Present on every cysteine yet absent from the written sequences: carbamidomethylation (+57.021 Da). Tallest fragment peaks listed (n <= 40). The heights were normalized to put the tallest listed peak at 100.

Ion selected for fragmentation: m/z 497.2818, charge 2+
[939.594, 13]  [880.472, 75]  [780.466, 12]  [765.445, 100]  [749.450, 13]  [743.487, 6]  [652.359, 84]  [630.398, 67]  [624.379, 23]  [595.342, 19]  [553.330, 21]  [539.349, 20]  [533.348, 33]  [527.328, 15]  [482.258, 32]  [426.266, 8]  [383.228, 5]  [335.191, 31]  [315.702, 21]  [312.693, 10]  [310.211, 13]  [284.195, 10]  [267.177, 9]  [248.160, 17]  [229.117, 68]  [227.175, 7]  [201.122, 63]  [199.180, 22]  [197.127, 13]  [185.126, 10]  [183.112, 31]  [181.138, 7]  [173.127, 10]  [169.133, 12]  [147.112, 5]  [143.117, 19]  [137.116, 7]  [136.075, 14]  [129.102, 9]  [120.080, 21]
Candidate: LDLGLFSTK
Certainty: 0.85
Competing matches: anything else - 0.15
Molecular formula: C46H76N10O14; Precursor mass error: -5.2 ppm; Observed mass: 992.549 Da
Labelled peaks:
120.080: imm F
129.102: y1-H2O
147.112: y1
201.122: a2
229.117: b2
248.160: y2
284.195: internal LGL
335.191: y3
383.228: y7^2
482.258: y4
595.342: y5
652.359: y6
765.445: y7
880.472: y8

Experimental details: Sample organism: Homo sapiens. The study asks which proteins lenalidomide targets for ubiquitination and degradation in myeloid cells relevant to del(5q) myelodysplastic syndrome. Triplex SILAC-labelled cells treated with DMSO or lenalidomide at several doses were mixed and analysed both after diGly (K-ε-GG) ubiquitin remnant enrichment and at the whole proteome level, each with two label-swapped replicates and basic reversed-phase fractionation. Recorded for this sample: extract: whole proteome; method: triplex SILAC (light/medium/heavy), basic reversed-phase fractionation, Q Exactive; silac mix: light lenalidomide 1 uM, medium lenalidomide 10 uM, heavy DMSO; fraction: 22. Cleaved with trypsin. Precursors were fragmented using HCD.